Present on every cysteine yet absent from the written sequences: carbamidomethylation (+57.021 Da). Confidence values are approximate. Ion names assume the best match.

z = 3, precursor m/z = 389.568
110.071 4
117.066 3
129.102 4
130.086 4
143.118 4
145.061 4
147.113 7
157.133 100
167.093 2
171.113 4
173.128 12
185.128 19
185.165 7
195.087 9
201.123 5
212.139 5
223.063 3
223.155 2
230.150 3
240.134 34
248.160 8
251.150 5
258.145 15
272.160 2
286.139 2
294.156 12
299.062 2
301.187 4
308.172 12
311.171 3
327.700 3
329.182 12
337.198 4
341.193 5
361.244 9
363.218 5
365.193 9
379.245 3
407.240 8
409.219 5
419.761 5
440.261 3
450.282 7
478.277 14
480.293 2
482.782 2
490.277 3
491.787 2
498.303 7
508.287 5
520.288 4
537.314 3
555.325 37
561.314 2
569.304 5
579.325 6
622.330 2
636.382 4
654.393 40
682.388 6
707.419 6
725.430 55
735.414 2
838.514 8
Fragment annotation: 147.113: y1 +K, 248.160: y2 +T, 361.244: y3 +L, 498.303: y4 +H, 555.325: y5 +G, 654.393: y6 +V, 327.700: y6++, 725.430: y7 +A, 363.218: y7++, 838.514: y8 +L, 419.761: y8++, 491.787: y10++ +GS, 185.128: b2 +AI, 329.182: b4 +GS, 129.102: y1-H2O, 130.086: y1-NH3, 230.150: y2-H2O, 480.293: y4-H2O, 537.314: y5-H2O, 636.382: y6-H2O, 707.419: y7-H2O, 482.782: y10-H2O++, 311.171: b4-H2O, 157.133: a2, 301.187: a4, 117.066: internal GS-CO, 143.118: internal IG-CO, 145.061: internal GS, 167.093: internal GH-CO, 171.113: internal IG, 173.128: internal SL-CO, 195.087: internal GH, 201.123: internal SL, 223.155: internal HL-CO, 240.134: internal IGS-H2O, 251.150: internal HL, 258.145: internal IGS, 272.160: internal SLA, 294.156: internal VGH, 308.172: internal GHL, 365.193: internal AVGH, 407.240: internal VGHL, 409.219: internal GHLT, 110.071: imm H
Possible identities: {"AIGSLAVGHLTK": "near certain, 99%"}
Elemental formula: C52H91N15O15
Share of listed intensity explained: 85%
Bond coverage: 9 of 11
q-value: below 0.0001
Species: Homo sapiens
Observed mass: 1165.682 Da

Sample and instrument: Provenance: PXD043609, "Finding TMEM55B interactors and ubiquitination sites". Taxonomy: Homo sapiens. Sample conditions: strain: U2OS; material: cells; genotype: overexpression of TMEM55B-GFP; extract: GFP immunoprecipitation, gel bands. Proteins were cut into peptides with trypsin. Run on Orbitrap Fusion Lumos, fragmented with HCD.